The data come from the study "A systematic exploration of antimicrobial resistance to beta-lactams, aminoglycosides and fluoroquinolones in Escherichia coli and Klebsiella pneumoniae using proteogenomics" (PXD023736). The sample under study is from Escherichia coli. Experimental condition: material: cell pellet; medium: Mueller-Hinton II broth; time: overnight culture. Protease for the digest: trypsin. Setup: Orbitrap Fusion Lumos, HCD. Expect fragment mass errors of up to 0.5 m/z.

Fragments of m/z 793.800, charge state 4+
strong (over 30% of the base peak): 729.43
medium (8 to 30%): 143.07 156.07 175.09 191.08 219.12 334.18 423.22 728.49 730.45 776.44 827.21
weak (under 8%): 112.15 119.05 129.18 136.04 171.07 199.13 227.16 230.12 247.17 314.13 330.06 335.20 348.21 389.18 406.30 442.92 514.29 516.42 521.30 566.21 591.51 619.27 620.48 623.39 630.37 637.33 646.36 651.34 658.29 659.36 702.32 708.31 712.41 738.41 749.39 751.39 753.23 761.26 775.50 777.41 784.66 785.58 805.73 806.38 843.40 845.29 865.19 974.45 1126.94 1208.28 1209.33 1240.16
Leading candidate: SMDMTQPEGEHSAHEGMEGM(+15.99)DMSHAESAH
Conf.: low
Next best: SMDMTQPEGEHSAHEGMEGMDM(+15.99)SHAESAH, low; SMDMTQPEGEHSAHEGM(+15.99)EGMDMSHAESAH, very low
Positional isomers that this scan does not fully resolve.
From protein: Cytochrome bo(3) ubiquinol oxidase subunit 2 (cyoA, P0ABJ1); Residues: 287-315; Species: Escherichia coli
Labelled peaks for the leading candidate:
156.07 → y1
191.08 → a2
219.12 → b2
227.16 → y2
314.13 → y3
334.18 → b3
514.29 → y5
566.21 → b5
651.34 → y6
738.41 → y7
753.23 → y14²⁺
827.21 → y23³⁺
1126.94 → y21²⁺
1240.16 → y23²⁺